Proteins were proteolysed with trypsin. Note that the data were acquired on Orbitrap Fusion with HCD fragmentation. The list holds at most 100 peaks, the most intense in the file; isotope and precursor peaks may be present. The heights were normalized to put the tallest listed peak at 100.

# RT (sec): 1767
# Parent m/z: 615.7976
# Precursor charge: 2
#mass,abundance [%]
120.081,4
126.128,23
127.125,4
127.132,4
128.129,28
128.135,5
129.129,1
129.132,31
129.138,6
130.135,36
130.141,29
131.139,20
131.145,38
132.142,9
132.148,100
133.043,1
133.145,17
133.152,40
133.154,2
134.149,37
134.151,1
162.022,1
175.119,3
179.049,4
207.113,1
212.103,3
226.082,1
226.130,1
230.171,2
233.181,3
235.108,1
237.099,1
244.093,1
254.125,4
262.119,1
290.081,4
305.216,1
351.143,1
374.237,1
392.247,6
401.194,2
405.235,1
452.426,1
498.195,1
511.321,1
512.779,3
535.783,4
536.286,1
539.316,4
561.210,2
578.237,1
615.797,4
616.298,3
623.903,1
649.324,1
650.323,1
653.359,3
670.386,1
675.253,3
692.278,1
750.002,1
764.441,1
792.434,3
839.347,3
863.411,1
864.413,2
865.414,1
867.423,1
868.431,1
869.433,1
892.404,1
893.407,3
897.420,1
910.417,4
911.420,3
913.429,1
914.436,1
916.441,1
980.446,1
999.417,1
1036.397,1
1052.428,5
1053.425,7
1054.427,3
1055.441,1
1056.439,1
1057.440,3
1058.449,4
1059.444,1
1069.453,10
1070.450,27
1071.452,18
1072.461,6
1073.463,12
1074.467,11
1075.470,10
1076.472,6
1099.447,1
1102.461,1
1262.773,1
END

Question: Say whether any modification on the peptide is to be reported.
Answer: Reportable modification: yes; a TMTpro tag on the N-terminus and carbamidomethylation on C7.

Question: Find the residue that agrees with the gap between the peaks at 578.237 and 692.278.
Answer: The residue mass of asparagine (N) is 114.043, which matches the gap of 114.041.

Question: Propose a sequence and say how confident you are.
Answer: (+304.21)-SFNRNEC(+57.02)
Confidence: 0.95

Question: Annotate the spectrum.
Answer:
120.081 Imm-F
126.128 reporter
127.125 reporter
127.132 reporter
128.129 reporter
128.135 reporter
129.129 reporter
129.132 reporter
129.138 reporter
130.135 reporter
130.141 reporter
131.139 reporter
131.145 reporter
132.142 reporter
132.148 reporter
133.043 Imm-C(cam)
133.145 reporter
133.152 reporter
133.154 reporter
134.149 reporter
134.151 reporter
179.049 y1
290.081 y2-H2O
305.216 tag ion
392.247 b1
405.235 b4++
511.321 a2
539.316 b2
561.210 y4-NH3
578.237 y4
615.797 precursor++
616.298 precursor++ 13C
653.359 b3
675.253 y5-NH3
692.278 y5
792.434 b4-NH3
839.347 y6

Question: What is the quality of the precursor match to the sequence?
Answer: Using the theoretical m/z of 615.7965, one obtains an error of +1.9 ppm.

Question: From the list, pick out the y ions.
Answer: y1, y4, y5 and y6.

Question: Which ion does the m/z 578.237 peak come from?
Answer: At m/z 578.237 the ion is y4, which denotes the last 4 residues (RNEC), charge 1+.